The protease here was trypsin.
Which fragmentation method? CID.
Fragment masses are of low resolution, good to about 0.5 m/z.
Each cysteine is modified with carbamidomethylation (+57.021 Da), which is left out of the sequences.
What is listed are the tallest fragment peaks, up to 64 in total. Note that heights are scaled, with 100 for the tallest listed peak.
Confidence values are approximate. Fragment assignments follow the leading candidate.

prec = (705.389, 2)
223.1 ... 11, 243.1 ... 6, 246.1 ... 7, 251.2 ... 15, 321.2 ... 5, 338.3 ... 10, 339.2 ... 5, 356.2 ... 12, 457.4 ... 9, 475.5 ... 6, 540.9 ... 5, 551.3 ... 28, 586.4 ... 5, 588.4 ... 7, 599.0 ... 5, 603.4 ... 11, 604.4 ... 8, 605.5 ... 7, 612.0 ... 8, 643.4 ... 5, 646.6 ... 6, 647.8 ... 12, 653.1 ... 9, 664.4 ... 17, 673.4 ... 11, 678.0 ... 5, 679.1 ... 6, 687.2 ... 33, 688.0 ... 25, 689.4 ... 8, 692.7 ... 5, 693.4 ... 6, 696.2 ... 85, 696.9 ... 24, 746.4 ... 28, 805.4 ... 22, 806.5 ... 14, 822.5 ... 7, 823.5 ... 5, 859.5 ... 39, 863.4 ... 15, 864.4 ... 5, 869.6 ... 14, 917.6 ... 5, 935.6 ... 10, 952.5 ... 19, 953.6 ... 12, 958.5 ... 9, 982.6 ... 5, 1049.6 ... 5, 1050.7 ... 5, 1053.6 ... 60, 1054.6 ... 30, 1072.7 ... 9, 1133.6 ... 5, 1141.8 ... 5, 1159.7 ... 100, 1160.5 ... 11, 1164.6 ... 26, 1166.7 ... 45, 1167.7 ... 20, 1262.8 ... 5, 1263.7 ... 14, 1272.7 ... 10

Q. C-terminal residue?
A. Lysine, written K.

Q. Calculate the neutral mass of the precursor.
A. Mass (neutral) 1408.763 Da, computed as (m/z − 1.00728) × 2.

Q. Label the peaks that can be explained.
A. 246.1 (y2), 475.5 (y4), 588.4 (y5), 689.4 (y6), 746.4 (y7), 859.5 (y8), 958.5 (y9), 1072.7 (y10), 1159.7 (y11), 1272.7 (y12), 251.2 (b2), 338.3 (b3), 551.3 (b5), 664.4 (b6), 822.5 (b8), 935.6 (b9), 1049.6 (b10), 1164.6 (b11), 1263.7 (b12), 321.2 (b3-17), 805.4 (b8-17), 917.6 (b9-18), 223.1 (a2), 693.4 (a7), 696.2 (precursor-18(2+)), 806.5 (b8-17 iso1), 1160.5 (y11 iso1)

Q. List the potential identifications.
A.
1. HISNVLGTINDVK	99%

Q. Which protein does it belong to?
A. Probable cysteine desulfurase (csd, P63518), residues 175 to 187.

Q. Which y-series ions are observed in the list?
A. y2, y4, y5, y6, y7, y8, y9, y10, y11 and y12.

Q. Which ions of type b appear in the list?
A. b2, b3, b5, b6, b8, b9, b10, b11 and b12.